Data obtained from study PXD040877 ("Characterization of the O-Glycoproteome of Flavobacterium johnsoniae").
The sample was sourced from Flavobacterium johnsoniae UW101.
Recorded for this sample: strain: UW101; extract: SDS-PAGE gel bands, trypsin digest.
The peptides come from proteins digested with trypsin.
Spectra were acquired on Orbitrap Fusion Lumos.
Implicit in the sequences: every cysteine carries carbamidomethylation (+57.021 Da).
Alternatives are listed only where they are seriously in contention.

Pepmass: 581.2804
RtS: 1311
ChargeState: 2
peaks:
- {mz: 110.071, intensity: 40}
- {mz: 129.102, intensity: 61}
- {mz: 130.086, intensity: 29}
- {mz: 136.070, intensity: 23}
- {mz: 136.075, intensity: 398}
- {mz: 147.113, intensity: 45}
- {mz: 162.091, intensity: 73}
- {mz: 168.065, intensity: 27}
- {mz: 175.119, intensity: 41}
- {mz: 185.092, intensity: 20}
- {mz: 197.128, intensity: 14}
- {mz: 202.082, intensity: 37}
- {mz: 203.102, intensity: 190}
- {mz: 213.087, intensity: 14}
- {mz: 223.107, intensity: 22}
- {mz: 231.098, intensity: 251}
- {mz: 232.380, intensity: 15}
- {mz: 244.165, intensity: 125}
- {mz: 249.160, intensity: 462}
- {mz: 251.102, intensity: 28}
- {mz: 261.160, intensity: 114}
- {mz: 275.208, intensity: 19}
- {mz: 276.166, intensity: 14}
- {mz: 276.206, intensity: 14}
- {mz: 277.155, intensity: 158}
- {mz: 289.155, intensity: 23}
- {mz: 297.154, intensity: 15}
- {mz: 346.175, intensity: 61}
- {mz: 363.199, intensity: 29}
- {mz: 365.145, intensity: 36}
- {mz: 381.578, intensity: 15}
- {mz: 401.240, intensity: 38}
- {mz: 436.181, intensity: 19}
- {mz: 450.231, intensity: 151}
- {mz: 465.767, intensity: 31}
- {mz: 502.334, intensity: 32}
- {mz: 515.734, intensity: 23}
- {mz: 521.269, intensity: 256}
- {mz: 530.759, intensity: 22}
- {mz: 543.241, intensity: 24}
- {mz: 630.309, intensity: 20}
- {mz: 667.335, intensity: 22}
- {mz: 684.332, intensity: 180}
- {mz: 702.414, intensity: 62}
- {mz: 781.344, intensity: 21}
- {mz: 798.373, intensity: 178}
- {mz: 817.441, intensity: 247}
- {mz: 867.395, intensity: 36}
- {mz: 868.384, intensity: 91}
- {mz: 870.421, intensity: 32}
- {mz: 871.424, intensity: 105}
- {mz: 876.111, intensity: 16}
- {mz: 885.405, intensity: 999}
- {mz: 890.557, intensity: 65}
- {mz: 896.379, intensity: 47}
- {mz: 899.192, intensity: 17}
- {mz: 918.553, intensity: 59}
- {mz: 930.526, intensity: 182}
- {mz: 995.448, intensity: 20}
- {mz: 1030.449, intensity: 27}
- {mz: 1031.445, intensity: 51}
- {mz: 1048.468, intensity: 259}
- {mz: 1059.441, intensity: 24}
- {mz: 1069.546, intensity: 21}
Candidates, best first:
  IYSNYASSTR, 99%
Modifications: none | Elemental formula: C50H76N14O18 | Theoretical neutral mass: 1160.5462 Da | Error: +0.0 ppm | Explained intensity: 62% | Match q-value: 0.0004 | Source protein: Uncharacterized protein (Fjoh_2051, A5FI91) | Residues: 226-235 | Organism: Flavobacterium johnsoniae | Precursor neutral mass: 1160.546 Da | Stretches of unproven order: none
Fragment annotation:
136.075: immonium Y
175.119: y1+
202.082: int SN
223.107: int YS-CO
249.160: a2+
251.102: int YS
276.166: y2+
277.155: b2+
346.175: b3-H2O+
363.199: y3+
365.145: int YSN
436.181: int SNYA
450.231: y4+
515.734: y9-H2O++
521.269: y5+
684.332: y6+
781.344: b7-H2O+
798.373: y7+
867.395: y8-H2O+
868.384: b8-H2O+
885.405: y8+
1030.449: y9-H2O+
1031.445: y9-NH3+
1048.468: y9+